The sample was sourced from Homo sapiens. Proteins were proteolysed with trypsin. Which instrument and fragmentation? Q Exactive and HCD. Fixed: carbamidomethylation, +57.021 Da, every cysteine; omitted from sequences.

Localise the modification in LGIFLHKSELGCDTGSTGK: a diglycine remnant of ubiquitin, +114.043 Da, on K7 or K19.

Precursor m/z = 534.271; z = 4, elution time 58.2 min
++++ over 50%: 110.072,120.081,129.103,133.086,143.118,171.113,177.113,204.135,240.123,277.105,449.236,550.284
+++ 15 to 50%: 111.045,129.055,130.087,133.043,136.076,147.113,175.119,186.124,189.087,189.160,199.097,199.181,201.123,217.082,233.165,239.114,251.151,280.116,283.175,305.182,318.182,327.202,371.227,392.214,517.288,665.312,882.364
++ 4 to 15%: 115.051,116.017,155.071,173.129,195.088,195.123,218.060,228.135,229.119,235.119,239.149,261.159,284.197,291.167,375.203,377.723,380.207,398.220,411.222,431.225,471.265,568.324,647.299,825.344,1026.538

site: K7 | peptide: LGIFLHK[GG]SELGCDTGSTGK. Ion(s) y2 at 204.135, y5 at 449.236 and y6 at 550.284: match for K7, no match for K19.

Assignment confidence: secure, 99%
Explained peaks: imm H at 110.072 | imm F at 120.081 | y1-H2O at 129.103 | y1-NH3 at 130.087 | imm C(cam) at 133.043 | a2 at 143.118 | y1 at 147.113 | b2 at 171.113 | y2-H2O at 186.124 | int(ST) at 189.087 | y2 at 204.135 | int(SE) at 217.082 | int(GC) at 218.060 | int(IF-CO) at 233.165 | int(LH) at 251.151 | int(IF) at 261.159 | b3 at 284.197 | y3 at 305.182 | int(GIF) at 318.182 | int(HK[GG]) at 380.207 | y4 at 392.214 | int(FLH) at 398.220 | y5-H2O at 431.225 | y5 at 449.236 | y6 at 550.284 | y7-H2O at 647.299 | y7 at 665.312 | y8 at 825.344 | y9 at 882.364